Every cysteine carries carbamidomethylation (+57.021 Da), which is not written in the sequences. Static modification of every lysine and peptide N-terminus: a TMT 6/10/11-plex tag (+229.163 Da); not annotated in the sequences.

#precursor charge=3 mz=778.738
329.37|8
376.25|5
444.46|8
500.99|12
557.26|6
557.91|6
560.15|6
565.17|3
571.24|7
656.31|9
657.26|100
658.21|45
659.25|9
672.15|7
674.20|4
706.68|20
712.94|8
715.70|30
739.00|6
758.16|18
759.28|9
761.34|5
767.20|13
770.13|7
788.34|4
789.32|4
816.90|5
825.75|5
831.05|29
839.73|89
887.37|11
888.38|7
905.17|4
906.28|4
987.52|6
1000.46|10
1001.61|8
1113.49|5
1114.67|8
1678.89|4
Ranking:
* VASVSDVLLDNSFTPPCQR 99%
Molecular formula: C98[13C]4H165N26[15N]O33S | Calculated monoisotopic mass: 2333.1888 Da | Explained intensity: 66% | Backbone bonds with an ion: 8 of 18 | Residues whose order the peaks leave open: V1-D6, D10-S12, P16-R19
Fragment assignments:
y4	560.15
y5	657.26
y6	758.16
y7	905.17
b6	788.34
b7	887.37
b8	1000.46
b8++	500.99
b9	1113.49
b9++	557.26
b14++	839.73
b5-NH3	656.31
y5++ or b1	329.37
b12-H2O++ or b12-NH3++	706.68
y5 isotope	658.21
y6 isotope	759.28
b8 isotope	1001.61

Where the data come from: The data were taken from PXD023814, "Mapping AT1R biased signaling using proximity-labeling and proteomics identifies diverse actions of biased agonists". Species of origin: Homo sapiens. The sample: material: cells (streptavidin-enriched proximity-labeled proteins); genotype: doxycycline-inducible AT1R-APEX overexpression; extract: biotin-streptavidin enrichment; method: TMT multiplexed labeling, Orbitrap. Enzyme used for proteolysis: trypsin. MS2 fragmentation method: CID. Fragment tolerance: 0.5 m/z.